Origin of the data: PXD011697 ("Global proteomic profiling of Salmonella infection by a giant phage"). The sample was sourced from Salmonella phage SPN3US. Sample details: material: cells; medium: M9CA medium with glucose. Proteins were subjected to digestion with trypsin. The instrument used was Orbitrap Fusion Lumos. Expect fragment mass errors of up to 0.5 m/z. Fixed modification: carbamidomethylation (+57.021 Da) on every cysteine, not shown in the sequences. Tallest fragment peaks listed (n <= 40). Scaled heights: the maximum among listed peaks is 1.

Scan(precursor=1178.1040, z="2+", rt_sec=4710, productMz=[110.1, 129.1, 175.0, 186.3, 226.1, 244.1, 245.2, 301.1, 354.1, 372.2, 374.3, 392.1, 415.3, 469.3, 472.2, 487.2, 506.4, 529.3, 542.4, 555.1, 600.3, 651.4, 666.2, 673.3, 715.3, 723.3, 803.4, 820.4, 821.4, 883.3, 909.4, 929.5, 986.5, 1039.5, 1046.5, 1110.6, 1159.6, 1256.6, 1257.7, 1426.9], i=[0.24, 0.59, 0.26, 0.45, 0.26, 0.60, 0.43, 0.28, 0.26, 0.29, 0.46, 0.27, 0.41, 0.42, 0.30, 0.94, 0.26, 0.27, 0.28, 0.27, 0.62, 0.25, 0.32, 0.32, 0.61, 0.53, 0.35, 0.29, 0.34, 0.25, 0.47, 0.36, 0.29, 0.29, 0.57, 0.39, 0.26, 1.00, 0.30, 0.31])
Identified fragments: 110.1 imm(H), 129.1 y1-H2O, 226.1 b3-H2O, 244.1 b3, 354.1 b4-H2O, 372.2 b4, 374.3 y4, 469.3 b5-H2O, 487.2 b5, 600.3 b6, 666.2 y6, 715.3 b7, 723.3 y7, 821.4 y15(2+), 909.4 y8, 929.5 b9, 986.5 b10, 1046.5 y9, 1159.6 y10, 1256.6 y11, 1257.7 y11 iso1, 1426.9 y13
Best match: ADGKDIDTIGIPIHWGYEGVAK [0.99]
PTMs: none
Molecular formula: C107H163N27O33
Calculated monoisotopic mass: 2354.1907 Da
Error: +1.2 ppm
Share of listed intensity explained: 64%
Bonds covered: 14 of 21
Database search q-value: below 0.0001
Residues whose order the peaks leave open: A1-G3, T8-I9, Y17-E18, G19-K22